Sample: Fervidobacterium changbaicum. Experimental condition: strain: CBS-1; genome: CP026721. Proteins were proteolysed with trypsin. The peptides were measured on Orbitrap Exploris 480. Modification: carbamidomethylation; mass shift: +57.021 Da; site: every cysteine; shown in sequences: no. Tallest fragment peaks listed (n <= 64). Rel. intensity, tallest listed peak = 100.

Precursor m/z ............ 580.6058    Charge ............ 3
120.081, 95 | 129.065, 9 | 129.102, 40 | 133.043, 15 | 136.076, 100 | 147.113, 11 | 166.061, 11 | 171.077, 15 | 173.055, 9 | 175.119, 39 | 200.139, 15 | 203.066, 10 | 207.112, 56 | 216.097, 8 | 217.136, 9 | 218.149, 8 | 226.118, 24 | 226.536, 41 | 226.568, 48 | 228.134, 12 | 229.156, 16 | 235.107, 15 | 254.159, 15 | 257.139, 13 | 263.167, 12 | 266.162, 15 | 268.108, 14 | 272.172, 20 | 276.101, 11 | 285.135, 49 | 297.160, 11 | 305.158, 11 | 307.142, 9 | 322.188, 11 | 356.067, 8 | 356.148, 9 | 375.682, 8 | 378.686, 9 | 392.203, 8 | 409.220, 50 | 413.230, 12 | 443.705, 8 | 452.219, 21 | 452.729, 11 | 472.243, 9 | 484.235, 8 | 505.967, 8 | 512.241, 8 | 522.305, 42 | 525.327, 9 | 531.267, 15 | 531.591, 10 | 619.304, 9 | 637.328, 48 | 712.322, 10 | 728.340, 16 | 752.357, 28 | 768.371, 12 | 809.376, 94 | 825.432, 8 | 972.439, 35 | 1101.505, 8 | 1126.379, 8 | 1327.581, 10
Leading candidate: FHKPEEYGDDLSFR
Est. probability: 0.99
Modifications: none
Calculated monoisotopic mass: 1738.7951 Da
Precursor mass error: +0.3 ppm
Intensity explained: 58%
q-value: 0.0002
Protein match: Methyl-accepting transducer domain-containing protein (CBS1_04160, A0ABX5QRG9)
Precursor neutral mass: 1738.796 Da
Order not shown by the fragments: F1-H2, P4-E6
Peak labels:
ion	m/z
y(1)	175.119
y(2)	322.188
y(3)	409.220
y(4)	522.305
y(5)	637.328
y(6)	752.357
y(7)	809.376
y(8)	972.439
y(11)	1327.581
y(12)^2+	728.340
b(2)	285.135
b(3)	413.230
b(6)	768.371
y(2)-NH3	305.158
b(6)-H2O^2+	375.682
a(2)	257.139
GD internal	173.055
SF-CO internal	207.112
SF internal	235.107
HK internal	266.162
PEE internal	356.148
immonium F	120.081
immonium Y	136.076